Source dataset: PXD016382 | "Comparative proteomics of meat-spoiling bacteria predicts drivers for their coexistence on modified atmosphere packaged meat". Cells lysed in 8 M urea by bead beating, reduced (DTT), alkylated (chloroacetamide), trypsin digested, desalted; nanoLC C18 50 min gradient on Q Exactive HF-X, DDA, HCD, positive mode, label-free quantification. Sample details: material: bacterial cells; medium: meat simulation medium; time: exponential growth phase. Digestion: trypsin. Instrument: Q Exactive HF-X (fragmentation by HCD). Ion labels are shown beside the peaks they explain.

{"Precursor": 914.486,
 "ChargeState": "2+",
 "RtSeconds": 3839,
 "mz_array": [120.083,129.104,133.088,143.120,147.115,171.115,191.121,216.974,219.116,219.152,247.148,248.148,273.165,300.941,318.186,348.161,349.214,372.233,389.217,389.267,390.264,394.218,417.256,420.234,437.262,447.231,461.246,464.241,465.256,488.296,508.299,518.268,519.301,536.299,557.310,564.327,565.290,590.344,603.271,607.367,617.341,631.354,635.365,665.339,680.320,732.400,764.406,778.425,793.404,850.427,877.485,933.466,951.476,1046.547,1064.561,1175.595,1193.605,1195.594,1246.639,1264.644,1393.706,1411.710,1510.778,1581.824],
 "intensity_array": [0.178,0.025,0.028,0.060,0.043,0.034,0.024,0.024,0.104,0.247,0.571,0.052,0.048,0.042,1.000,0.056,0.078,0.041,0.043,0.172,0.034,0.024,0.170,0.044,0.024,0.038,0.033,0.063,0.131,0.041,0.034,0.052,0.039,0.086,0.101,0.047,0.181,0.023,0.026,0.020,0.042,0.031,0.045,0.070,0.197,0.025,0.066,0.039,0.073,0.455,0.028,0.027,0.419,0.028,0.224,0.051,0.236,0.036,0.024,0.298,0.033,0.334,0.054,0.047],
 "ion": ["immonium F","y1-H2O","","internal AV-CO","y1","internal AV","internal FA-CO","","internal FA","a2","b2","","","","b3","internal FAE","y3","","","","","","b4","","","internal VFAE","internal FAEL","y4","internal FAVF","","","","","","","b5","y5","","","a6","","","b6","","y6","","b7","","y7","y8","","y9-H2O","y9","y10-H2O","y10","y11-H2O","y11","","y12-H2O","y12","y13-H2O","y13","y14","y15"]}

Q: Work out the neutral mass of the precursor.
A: It comes to 1826.957 Da, via (m/z − 1.00728) × 2.

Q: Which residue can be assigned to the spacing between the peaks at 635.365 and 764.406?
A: The distance between the peaks is 129.041, which fits the residue mass of glutamate (E), 129.043.

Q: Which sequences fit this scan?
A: VFAVFAELTGIDTDTTK
Confidence: 99%

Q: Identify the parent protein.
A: PTS trehalose transporter subunit IIBC (CNY62_07265, A0A1D2LGH0, Brochothrix thermosphacta), residues 74 to 90; it is shared, with other genes numbering 1.